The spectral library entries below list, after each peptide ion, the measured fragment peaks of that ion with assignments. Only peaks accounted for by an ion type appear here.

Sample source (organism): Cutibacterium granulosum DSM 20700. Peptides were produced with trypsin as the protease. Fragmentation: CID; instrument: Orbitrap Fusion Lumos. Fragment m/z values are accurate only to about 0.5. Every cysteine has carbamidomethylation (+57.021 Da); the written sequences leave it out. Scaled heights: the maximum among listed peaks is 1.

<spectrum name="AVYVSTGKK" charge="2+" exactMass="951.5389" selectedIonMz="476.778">
<mass>783.53 782.49 620.41 619.40 520.33 433.15 405.26 391.90 334.09 332.42 171.10 143.13</mass>
<RelativeIntensity>0.32 1.00 0.18 0.46 0.51 0.27 0.11 0.70 0.41 0.06 0.31 0.16</RelativeIntensity>
<assignment>"y7 13C" "y7" "y6 13C" "y6" "y5" "b4 or y4" "a4" "y7++" "b3" "y3" "b2" "a2"</assignment>
</spectrum>
Certainty: 99%